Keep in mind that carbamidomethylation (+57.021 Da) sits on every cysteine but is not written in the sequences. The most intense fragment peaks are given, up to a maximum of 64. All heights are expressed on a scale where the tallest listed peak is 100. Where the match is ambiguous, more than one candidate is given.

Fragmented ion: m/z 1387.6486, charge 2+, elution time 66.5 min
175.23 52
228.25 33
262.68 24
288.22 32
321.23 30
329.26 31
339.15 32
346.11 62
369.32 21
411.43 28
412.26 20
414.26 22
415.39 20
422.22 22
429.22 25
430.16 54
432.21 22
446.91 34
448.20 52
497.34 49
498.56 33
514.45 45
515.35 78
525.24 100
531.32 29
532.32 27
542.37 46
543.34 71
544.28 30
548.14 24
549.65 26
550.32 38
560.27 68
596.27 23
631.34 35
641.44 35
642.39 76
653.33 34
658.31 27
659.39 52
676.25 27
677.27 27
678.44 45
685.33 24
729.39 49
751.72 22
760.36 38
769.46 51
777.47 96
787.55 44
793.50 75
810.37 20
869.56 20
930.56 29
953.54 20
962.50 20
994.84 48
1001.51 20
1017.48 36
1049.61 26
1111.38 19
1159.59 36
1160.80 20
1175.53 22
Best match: QGCTIVQPLDM[Oxidation]EVGAGTSHPMTCLR
Probability correct: 70%
Also possible: QGCTIVQPLDMEVGAGTSHPM[Oxidation]TCLR (confidence 20%)
Neutral mass: 2773.283 Da
Interpreted peaks (top candidate):
ion	m/z
y1	175.23
y2	288.22
b3	346.11
b4-H2O	429.22
b4-NH3	430.16
y3	448.20
y4-H2O	531.32
b5-H2O	542.37
b5	560.27
a6	631.34
b6-H2O	641.44
b6-NH3	642.39
b6	659.39
b7-H2O	769.46
y6	777.47
b7	787.55
y8	1001.51
y19-H2O(2+)	1049.61
y10	1159.59

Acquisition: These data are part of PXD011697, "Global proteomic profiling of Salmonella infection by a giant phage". The biological material was derived from Salmonella phage SPN3US. The sample: material: cells; medium: M9CA medium with glucose. Enzyme: trypsin. The peptides were measured on Orbitrap Fusion Lumos. The fragment scans are low resolution (about ±0.5 m/z).